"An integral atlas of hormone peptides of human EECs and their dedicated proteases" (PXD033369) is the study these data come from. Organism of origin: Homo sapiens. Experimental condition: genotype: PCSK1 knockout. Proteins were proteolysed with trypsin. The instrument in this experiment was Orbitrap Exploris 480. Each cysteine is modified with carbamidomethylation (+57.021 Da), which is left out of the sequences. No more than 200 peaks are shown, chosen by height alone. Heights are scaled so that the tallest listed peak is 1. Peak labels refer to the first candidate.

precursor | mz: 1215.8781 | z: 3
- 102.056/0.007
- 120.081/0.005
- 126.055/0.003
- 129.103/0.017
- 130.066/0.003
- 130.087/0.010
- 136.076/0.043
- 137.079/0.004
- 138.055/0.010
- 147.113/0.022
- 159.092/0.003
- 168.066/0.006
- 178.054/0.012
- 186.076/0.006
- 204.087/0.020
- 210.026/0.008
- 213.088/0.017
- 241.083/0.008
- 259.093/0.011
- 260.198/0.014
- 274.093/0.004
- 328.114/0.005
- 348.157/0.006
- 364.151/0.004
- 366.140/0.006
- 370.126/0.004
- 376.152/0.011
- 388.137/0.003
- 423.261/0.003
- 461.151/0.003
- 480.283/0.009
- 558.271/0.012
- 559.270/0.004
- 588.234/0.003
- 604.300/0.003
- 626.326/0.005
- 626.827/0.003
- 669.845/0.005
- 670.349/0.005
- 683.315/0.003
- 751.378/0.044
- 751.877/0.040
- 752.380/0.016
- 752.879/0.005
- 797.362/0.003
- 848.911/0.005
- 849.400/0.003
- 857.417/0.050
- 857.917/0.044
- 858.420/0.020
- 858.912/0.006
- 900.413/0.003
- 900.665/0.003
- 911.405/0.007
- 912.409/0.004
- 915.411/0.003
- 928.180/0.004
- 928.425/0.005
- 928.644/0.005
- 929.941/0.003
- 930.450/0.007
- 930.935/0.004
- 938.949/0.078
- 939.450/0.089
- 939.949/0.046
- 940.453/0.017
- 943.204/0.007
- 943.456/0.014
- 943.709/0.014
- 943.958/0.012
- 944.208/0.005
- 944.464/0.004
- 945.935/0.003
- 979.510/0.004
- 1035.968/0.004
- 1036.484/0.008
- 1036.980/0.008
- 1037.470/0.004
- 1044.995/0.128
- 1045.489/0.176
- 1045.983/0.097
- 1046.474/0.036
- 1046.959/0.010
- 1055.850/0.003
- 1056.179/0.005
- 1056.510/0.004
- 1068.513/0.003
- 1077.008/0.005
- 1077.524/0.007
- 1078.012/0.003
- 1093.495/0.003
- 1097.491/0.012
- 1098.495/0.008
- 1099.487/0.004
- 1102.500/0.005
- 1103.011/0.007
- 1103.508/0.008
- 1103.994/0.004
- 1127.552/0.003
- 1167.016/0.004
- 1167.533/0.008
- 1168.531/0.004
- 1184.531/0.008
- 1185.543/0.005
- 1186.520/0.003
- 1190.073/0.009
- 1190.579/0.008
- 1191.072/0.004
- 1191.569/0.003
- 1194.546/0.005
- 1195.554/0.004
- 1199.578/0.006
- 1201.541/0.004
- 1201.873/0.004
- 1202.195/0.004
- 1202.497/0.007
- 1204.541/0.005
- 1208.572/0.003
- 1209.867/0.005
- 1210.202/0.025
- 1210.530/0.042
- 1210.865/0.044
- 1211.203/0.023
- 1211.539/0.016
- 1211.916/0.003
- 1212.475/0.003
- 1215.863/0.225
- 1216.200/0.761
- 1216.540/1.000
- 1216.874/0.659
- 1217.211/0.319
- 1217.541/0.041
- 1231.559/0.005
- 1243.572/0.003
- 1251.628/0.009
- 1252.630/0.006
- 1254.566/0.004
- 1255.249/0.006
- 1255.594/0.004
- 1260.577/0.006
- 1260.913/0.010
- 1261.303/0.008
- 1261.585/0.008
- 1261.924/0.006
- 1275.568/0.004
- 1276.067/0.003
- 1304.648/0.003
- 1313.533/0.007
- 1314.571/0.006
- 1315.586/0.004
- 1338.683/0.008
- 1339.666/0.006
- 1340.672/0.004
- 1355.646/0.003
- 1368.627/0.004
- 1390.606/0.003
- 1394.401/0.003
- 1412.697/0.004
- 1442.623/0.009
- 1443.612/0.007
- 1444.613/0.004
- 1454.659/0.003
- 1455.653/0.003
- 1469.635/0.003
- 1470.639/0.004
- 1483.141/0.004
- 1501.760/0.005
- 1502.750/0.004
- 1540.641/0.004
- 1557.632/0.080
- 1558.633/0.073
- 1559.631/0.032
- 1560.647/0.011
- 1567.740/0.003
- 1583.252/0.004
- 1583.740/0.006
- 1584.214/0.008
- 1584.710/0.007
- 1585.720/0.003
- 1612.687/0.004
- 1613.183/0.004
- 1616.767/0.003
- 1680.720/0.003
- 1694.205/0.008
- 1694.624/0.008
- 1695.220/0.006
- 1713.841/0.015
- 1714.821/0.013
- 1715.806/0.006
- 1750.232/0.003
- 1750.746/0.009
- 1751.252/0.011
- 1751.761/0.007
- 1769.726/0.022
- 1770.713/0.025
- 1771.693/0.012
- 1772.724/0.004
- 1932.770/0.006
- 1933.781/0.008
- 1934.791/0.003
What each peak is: prec+++ 2nd isotope = 1216.540 | prec+++ isotope = 1216.200 | prec+++ 3rd isotope = 1216.874 | prec+++ = 1215.863 | y18++ isotope = 1045.489 | y18++ = 1044.995 | y18++ 2nd isotope = 1045.983 | y16++ isotope = 939.450 | b12 = 1557.632 | y16++ = 938.949 | b12 isotope = 1558.633 | y15++ = 857.417 | y16++ 2nd isotope = 939.949 | prec-NH3+++ 2nd isotope = 1210.865 | y15++ isotope = 857.917 | y13++ = 751.378 | Y immonium = 136.076 | prec-NH3+++ isotope = 1210.530 | y13++ isotope = 751.877 | b12 2nd isotope = 1559.631 | prec-NH3+++ = 1210.202 | prec-NH3+++ 3rd isotope = 1211.203 | b14 = 1769.726 | y1 = 147.113 | y15++ 2nd isotope = 858.420 | y1-H2O = 129.103 | int. DP = 213.088 | y16++ 3rd isotope = 940.453 | y13++ 2nd isotope = 752.380 | y15 = 1713.841 | y2 = 260.198 | b8 = 1097.491 | b12 3rd isotope = 1560.647 | b29++ 2nd isotope = 1751.252 | int. PDY = 376.152 | int. EE = 259.093 | y1-NH3 = 130.087 | b11 = 1442.623 | y4 = 480.283 | y11 = 1251.628 | b29++ isotope = 1750.746 | y12 = 1338.683 | y18-NH3++ = 1036.484 | y19++ 2nd isotope = 1103.508 | b8 isotope = 1098.495 | b15 isotope = 1933.781 | int. EE-H2O = 241.083 | y18-NH3++ isotope = 1036.980 | b9 = 1184.531 | b29++ 3rd isotope = 1751.761 | a1 = 102.056 | y19++ isotope = 1103.011 | b7 = 911.405 | b10 = 1313.533 | y16-NH3++ = 930.450 | b15 = 1932.770 | y11 isotope = 1252.630 | int. DPD = 328.114 | prec-H2O+++ = 1209.867 | y15-NH3++ = 848.911 | y12++ isotope = 670.349 | y13 = 1501.760 | y12++ = 669.845 | y21++ = 1231.559 | y11++ = 626.326 | b9 isotope = 1185.543 | y13++ 3rd isotope = 752.879 | y19++ = 1102.500 | b3 = 364.151 | y13 isotope = 1502.750 | y18-H2O++ = 1035.968 | y20++ = 1167.016 | Y immonium isotope = 137.079 | b7 isotope = 912.409 | int. PDYPD = 588.234 | b5 = 683.315 | y16-H2O++ = 929.941 | W immonium = 159.092 | y19-H2O++ = 1093.495 | b29++ = 1750.232 | y11++ isotope = 626.827 | b6 = 797.362 | b15 2nd isotope = 1934.791 | y3 = 423.261 | y14 = 1616.767 | int. SEED = 461.151
What it could be:
  [Acetyl]-SAYYRNNWSEEDPDYPDYSGSQNRTQGYLK: 0.99
Chemical formula: C159H221N43O57
Calculated mass: 3644.5716 Da
Precursor mass error: +11.2 ppm
Precursor neutral mass: 3644.612 Da
Residues whose order the peaks leave open: S1-Y3, Y4-R5, P13-D14, G20-Q26